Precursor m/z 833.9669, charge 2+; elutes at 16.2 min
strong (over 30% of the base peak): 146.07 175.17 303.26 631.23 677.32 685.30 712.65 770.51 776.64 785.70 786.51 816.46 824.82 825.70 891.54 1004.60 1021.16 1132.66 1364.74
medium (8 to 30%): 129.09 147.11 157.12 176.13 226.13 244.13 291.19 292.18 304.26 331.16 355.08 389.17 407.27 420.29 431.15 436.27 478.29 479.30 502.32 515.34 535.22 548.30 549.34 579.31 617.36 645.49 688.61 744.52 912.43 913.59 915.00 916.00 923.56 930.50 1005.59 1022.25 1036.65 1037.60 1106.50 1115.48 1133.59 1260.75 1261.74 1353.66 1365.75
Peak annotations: y1 at 175.17; y2 at 303.26; y7 at 744.52; y8 at 891.54; y9 at 1004.60; y10 at 1132.66; y11 at 1260.75; y12^2+ at 712.65; b2 at 244.13; b3 at 407.27; b4 at 535.22; b7 at 923.56; b8 at 1036.65; b12 at 1364.74; y1-H2O at 157.12; b2-H2O at 226.13; b3-H2O at 389.17; b5-H2O at 645.49; y6 or y11^2+ at 631.23; y13^2+ or b6 at 776.64; p-H2O^2+ at 824.82; y9 13C at 1005.59; b8 13C at 1037.60; y11 13C at 1261.74; b12 13C at 1365.75
Peptide call: DKYKQIFLGGVDKR - confident
Chemical formula: C76H123N21O21
Calculated monoisotopic mass: 1665.9202 Da
Mass error: -0.6 ppm
Cleavages seen: 9 of 13
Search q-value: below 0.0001
Source protein: ADP/ATP translocase 2 (Slc25a5, P51881)
Protein positions: 93-106
Neutral mass: 1665.919 Da
Residues whose order the peaks leave open: D1-K2, G9-D12

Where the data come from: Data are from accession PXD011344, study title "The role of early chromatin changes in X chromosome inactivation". Organism(s): Mus musculus. The sample: strain: TX1072 female embryonic stem cell line or derived clone; material: embryonic stem cell nuclear extract; extract: anti-FLAG immunoprecipitation, on-bead digest. Digestion of the proteins employed trypsin. Acquired on Orbitrap Fusion with HCD. Fragments were measured at unit resolution, so match them within 0.5 m/z.